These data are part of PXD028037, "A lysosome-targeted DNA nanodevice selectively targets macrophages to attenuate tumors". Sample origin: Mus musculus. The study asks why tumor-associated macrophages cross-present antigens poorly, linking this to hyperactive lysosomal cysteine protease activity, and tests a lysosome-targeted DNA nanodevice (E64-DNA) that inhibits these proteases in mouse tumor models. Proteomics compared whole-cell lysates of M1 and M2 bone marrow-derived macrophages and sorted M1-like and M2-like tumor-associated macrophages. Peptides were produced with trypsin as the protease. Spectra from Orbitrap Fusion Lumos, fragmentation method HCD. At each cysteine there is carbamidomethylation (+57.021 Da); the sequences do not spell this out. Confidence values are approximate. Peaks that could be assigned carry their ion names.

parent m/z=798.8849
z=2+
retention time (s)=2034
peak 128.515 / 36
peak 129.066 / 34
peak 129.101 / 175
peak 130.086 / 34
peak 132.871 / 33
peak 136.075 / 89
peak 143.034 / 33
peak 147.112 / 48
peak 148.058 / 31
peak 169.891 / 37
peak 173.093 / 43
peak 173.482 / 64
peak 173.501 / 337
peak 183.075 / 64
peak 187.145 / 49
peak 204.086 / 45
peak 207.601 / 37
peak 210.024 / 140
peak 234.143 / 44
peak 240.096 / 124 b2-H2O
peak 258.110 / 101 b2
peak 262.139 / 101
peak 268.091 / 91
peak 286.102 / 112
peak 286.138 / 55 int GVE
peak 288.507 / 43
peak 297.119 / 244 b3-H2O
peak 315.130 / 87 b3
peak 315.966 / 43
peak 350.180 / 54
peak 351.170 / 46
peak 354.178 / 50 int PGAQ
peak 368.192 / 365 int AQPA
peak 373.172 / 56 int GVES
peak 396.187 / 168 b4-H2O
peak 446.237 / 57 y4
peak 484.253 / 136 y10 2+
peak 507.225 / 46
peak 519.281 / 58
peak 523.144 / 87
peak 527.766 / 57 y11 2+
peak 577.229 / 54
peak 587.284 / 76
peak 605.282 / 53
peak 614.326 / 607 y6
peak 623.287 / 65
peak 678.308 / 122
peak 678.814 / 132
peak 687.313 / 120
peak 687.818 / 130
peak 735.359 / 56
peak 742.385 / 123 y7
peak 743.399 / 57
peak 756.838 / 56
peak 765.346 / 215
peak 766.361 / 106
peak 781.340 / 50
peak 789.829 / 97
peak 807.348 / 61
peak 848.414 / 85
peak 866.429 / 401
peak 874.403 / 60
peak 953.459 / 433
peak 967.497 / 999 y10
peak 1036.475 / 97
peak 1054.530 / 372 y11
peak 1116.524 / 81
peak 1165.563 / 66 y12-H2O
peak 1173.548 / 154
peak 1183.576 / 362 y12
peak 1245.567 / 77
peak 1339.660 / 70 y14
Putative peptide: EQGVESPGAQPASSPR
Assignment confidence: almost certain
Competing matches: nothing close
Molecular formula: C65H105N21O26; Theoretical neutral mass: 1595.7540 Da; Share of listed intensity explained: 46%; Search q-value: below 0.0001; Protein match: Alpha-taxilin (Txlna, Q6PAM1); Protein's organism: Mus musculus; Order not shown by the fragments: E1-Q2, P7-A9, P11-A12, S13-R16